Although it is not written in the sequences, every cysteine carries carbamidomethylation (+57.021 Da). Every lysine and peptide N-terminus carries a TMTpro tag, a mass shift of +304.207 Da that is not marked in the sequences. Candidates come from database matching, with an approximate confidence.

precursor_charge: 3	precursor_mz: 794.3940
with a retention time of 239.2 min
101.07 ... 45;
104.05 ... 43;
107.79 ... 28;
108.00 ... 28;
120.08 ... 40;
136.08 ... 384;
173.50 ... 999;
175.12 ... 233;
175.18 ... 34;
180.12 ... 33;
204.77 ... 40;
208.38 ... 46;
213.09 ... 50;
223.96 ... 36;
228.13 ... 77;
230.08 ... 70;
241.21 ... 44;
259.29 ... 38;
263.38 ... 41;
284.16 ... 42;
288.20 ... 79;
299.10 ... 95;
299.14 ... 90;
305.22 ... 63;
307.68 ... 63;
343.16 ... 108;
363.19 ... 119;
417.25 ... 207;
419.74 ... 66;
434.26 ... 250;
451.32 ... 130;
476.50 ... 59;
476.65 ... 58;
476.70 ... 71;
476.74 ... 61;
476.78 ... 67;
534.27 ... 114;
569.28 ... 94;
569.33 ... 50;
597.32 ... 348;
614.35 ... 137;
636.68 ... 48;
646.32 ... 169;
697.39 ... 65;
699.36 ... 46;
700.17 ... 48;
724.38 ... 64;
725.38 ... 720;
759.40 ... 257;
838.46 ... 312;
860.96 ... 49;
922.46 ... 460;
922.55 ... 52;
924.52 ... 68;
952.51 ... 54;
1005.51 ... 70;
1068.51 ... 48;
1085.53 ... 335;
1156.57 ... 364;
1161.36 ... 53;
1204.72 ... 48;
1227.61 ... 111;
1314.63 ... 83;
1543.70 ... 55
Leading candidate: EYQLNDSAAYYLNDLER - almost certain
Formula: C99[13C]7H158N24[15N]2O36; Mass error: +3.9 ppm; Share of listed intensity explained: 60%; Bond coverage: 14 of 16; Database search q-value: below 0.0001; Organism: Mus musculus; Precursor neutral mass: 2380.160 Da
What each peak is:
175.12  y1
417.25  y3
646.32  y5
759.40  y6
922.46  y7
1085.53  y8
1156.57  y9
1227.61  y10
1314.63  y11
1543.70  y13
434.26  b1
597.32  b2
725.38  b3
838.46  b4
952.51  b5
1068.51  y8-NH3
569.33  a2
697.39  a3
924.52  a5
228.13  int LN
230.08  int ND
343.16  int LND
101.07  immonium Q
136.08  immonium Y
305.22  whole tag

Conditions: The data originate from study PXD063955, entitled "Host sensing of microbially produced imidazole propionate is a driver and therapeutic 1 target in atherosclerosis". Sample source (organism): Mus musculus. The enzyme used for digestion was trypsin. The instrument in this experiment was Orbitrap Fusion; ions were fragmented by HCD.